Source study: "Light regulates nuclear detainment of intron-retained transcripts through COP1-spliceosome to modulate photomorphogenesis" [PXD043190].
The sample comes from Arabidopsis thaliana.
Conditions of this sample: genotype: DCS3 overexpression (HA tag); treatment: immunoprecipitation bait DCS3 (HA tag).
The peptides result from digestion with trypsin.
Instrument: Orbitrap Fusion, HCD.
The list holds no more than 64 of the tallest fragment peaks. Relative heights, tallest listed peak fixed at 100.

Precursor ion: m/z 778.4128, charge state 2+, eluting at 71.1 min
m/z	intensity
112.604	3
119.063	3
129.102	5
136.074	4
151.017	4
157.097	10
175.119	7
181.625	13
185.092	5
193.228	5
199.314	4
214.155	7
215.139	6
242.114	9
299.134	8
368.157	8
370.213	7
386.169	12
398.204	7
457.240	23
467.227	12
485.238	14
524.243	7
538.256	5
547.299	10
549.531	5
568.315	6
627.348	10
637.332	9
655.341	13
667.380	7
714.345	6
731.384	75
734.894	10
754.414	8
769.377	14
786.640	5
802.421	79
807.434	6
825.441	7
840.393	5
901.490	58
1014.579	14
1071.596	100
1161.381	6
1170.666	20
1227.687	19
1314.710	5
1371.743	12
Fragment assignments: 175.119: y1 +R, 547.299: y4 +PQF, 731.384: y6 +PS, 802.421: y7 +A, 901.490: y8 +V, 1014.579: y9 +L, 1071.596: y10 +G, 1170.666: y11 +V, 1227.687: y12 +G, 1314.710: y13 +S, 1371.743: y14 +G, 734.894: y15^2 +P, 185.092: b2 +SP, 242.114: b3 +G, 386.169: b5 +SG, 485.238: b6 +V, 655.341: b8 +GL, 754.414: b9 +V, 825.441: b10 +A, 368.157: b5-H2O, 467.227: b6-H2O, 524.243: b7-H2O, 637.332: b8-H2O, 807.434: b10-H2O, 157.097: a2, 457.240: a6, 627.348: a8, 299.134: internal PGSG, 398.204: internal PGSGV
First choice: SPGSGVGLVAPSPQFR
P(correct): 99%
Other candidates: -
PTMs: none | Theoretical neutral mass: 1554.8154 Da | Share of listed intensity explained: 83% | Bonds covered: 12 of 15 | Precursor neutral mass: 1554.811 Da | Order not shown by the fragments: P11-S12, P13-F15